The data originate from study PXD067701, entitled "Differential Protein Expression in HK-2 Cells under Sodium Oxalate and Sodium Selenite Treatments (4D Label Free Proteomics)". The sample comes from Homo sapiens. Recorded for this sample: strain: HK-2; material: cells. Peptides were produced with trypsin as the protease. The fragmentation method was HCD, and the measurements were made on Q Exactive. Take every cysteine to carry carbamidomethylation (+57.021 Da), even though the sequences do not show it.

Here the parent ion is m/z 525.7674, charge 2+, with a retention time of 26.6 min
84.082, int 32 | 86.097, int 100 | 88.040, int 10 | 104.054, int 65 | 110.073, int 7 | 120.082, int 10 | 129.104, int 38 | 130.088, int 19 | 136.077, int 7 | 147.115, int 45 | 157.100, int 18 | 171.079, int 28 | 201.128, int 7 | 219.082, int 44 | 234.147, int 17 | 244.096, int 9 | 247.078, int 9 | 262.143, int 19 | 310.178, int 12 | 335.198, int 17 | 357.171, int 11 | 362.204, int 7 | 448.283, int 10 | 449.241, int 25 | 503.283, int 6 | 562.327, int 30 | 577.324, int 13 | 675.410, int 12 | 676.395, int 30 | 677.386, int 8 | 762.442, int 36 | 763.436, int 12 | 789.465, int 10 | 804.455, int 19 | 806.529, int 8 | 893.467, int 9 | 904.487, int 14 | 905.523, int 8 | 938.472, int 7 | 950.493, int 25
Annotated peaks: y1 +K (147.115); y2 +S (234.147); y3 +T (335.198); y4 +I (448.283); y7 +DQI (804.455); b2 +DM (247.078); y1-H2O (129.104); y1-NH3 (130.088); a1 (88.040); a2 (219.082); int(DQ) (244.096); K-NH3 immonium (84.082); L/I immonium (86.097); M immonium (104.054)
Call: DMDQIITSK
Reliability: firm, 98%
Mods: none | Theoretical neutral mass: 1049.5063 Da | Mass error: +13.3 ppm | Backbone bonds with an ion: 5 of 8 | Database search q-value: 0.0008 | Protein: Protein Niban 2 (NIBAN2, Q96TA1) | Neutral mass: 1049.520 Da | Specificity: one end was not made by the enzyme | Order not shown by the fragments: D1-M2, D3-I5